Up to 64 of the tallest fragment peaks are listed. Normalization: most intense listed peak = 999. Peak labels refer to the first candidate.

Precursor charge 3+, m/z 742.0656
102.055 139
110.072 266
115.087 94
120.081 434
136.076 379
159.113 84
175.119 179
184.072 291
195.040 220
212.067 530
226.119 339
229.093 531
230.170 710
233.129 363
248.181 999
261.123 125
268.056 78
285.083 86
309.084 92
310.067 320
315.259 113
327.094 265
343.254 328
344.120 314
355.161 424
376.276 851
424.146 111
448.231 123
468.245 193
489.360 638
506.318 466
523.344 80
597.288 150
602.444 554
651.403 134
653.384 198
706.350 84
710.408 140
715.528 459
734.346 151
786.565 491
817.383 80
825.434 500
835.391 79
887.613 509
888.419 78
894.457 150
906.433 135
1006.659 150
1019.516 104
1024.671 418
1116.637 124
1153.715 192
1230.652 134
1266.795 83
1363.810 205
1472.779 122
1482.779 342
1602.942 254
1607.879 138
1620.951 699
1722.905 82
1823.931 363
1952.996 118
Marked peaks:
m/z 376.276: y(1)
m/z 489.360: y(2)
m/z 602.444: y(3)
m/z 715.528: y(4)
m/z 786.565: y(5)
m/z 887.613: y(6)
m/z 1024.671: y(7)
m/z 1153.715: y(8)
m/z 1266.795: y(9)
m/z 1620.951: y(12)
m/z 229.093: b(2)
m/z 344.120: b(3)
m/z 1006.659: y(7)-H2O
m/z 1602.942: y(12)-H2O
m/z 212.067: b(2)-NH3
m/z 327.094: b(3)-NH3
m/z 424.146: b(4)-NH3
m/z 226.119: internal-PQ
m/z 233.129: internal-PY-CO
m/z 261.123: internal-PY
m/z 355.161: internal-PQE
m/z 468.245: internal-PQEL
m/z 597.288: internal-PQELE
m/z 734.346: internal-PQELEH
m/z 102.055: immonium E
m/z 110.072: immonium H
m/z 136.076: immonium Y
m/z 230.170: whole tag
Sequence: NNDPYPQELEHTALLIK(+229.16), confident
Formula: C97[13C]4H159N24[15N]O31
Theoretical neutral mass: 2223.1738 Da
Mass error: +0.5 ppm
Explained intensity: 59%
Backbone bonds with an ion: 12 of 16
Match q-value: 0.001
From protein: Coproporphyrin III ferrochelatase (cpfC, P64124)
Position in protein: 191-207
Neutral mass: 2223.175 Da

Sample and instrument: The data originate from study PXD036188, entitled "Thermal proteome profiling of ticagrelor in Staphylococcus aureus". Species of origin: Staphylococcus aureus. Cells or lysate treated with ticagrelor doses, heated across a temperature range; soluble protein collected, processed by modified SP3, trypsin-digested, TMT-labelled, analysed by shotgun LC-MS/MS on a Q Exactive Orbitrap. The proteins had been digested by trypsin. Note that the instrument was Q Exactive.